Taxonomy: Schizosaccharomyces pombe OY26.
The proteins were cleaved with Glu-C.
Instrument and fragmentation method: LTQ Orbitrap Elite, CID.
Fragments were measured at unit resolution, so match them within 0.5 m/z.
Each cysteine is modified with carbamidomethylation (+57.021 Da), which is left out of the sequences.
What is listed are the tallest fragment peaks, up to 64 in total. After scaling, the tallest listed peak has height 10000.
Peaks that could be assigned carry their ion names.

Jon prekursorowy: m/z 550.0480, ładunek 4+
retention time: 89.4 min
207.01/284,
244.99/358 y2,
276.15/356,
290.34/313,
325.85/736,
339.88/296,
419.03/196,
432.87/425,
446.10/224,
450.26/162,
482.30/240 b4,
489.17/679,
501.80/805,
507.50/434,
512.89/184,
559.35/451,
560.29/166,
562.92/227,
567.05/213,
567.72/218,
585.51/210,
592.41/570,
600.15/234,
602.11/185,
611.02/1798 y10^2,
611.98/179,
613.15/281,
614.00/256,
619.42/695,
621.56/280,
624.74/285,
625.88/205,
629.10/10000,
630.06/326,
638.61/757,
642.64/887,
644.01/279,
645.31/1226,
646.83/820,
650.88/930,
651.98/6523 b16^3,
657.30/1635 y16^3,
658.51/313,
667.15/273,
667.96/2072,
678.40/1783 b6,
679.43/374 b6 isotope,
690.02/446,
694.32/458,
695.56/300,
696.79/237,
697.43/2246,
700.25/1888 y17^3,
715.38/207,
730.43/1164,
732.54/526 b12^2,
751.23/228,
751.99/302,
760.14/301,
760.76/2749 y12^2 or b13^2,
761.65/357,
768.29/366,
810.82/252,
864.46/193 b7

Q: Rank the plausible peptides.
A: VERPPVWIMRQAGRYLPE (high)

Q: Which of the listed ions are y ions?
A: y2, y10, y16 and y17.